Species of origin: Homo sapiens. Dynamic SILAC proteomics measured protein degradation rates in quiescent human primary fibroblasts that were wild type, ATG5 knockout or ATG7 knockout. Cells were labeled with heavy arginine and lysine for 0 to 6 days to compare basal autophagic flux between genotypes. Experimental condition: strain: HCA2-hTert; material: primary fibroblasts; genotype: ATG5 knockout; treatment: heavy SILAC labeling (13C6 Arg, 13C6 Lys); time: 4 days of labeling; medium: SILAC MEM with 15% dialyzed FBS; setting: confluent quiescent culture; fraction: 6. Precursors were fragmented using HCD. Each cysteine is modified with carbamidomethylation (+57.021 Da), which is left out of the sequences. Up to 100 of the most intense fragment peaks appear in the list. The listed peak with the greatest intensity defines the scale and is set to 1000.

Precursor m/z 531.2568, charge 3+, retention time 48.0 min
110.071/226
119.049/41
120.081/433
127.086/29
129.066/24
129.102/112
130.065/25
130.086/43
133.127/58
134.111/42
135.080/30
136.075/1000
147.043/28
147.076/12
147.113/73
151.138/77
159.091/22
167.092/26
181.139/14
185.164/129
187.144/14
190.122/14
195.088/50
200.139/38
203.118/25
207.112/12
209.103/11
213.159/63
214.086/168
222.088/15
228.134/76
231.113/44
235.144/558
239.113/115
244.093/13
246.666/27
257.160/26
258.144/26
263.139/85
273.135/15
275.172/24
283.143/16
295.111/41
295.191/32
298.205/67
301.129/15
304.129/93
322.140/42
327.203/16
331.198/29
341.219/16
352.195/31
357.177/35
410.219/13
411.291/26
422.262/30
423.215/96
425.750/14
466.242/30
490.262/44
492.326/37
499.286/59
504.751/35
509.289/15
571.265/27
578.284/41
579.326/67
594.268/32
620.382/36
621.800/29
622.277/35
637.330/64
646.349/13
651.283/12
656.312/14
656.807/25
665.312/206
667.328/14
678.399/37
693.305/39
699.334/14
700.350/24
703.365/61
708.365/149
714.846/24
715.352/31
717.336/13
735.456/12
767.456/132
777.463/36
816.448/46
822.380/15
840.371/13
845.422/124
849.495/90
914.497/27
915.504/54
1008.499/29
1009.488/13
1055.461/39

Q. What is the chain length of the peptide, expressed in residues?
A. 14 residues.

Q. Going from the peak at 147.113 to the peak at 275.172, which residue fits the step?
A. The gap equals 128.059 and corresponds to glutamine (Q), which has a residue mass of 128.059.

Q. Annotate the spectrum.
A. 147.113 is y1, 275.172 is y2, 490.262 is y5, 637.330 is y6, 708.365 is y7, 845.422 is y8, 423.215 is y8²⁺, 1008.499 is y9, 504.751 is y9²⁺, 578.284 is y10²⁺, 621.800 is y11²⁺, 665.312 is y12²⁺, 714.846 is y13²⁺, 263.139 is b2, 129.102 is y1-H2O, 130.086 is y1-NH3, 257.160 is y2-H2O, 258.144 is y2-NH3, 656.312 is y12-H2O²⁺, 656.807 is y12-NH3²⁺, 235.144 is a2, 129.066 is internal GA, 209.103 is internal HA, 273.135 is internal YH-CO, 301.129 is internal YH, 304.129 is internal SSF-H2O, 322.140 is internal SSF, 110.071 is immonium H, 120.081 is immonium F, 136.075 is immonium Y, 715.352 is y13²⁺+i

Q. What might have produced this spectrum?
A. YVSSFYHAFSGAQK, probability 99%